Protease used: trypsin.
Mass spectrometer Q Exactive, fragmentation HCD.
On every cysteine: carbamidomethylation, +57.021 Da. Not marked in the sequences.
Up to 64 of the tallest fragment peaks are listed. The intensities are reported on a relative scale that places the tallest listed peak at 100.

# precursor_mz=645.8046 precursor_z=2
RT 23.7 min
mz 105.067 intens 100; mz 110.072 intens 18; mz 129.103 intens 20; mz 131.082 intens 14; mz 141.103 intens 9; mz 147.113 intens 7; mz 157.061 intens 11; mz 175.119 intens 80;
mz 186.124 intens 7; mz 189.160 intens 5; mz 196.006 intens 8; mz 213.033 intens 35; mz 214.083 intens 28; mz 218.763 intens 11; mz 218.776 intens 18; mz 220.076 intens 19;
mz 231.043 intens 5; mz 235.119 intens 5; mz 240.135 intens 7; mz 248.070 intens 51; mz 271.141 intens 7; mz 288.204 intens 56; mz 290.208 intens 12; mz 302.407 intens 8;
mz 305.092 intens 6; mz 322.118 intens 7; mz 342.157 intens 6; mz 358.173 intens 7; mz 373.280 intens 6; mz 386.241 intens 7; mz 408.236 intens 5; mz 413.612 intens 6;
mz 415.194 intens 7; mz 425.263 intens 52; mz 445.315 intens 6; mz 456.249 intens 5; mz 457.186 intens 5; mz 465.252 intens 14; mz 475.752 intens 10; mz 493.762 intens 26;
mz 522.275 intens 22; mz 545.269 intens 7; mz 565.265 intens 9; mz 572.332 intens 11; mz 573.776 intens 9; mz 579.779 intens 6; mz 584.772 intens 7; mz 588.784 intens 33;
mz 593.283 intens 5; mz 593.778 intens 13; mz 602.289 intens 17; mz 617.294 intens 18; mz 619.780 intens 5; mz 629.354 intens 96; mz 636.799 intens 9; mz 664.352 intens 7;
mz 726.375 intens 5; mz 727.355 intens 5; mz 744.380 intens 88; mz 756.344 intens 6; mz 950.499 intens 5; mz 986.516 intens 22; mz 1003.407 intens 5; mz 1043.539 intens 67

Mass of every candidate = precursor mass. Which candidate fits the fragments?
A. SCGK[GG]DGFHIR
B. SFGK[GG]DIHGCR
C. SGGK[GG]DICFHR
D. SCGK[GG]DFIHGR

Result: A, SCGK[GG]DGFHIR. Tally of matched b and y ions: 14 for A, 2 for B, 4 for C and 10 for D.

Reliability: almost certain, 99%
Peak labels:
y1: 175.119
y2: 288.204
y3: 425.263
y4: 572.332
y5: 629.354
y6: 744.380
y7: 986.516
y7++: 493.762
y8: 1043.539
y8++: 522.275
y9++: 602.289
b2: 248.070
b3: 305.092
b8: 1003.407
y3-NH3: 408.236
y6-H2O: 726.375
y6-NH3: 727.355
y9-H2O++: 593.283
y9-NH3++: 593.778
a2: 220.076
p-H2O++: 636.799
internal-GFH: 342.157
internal-K[GG]D: 358.173
internal-GK[GG]D: 415.194
internal-DGFH: 457.186
imm. H: 110.072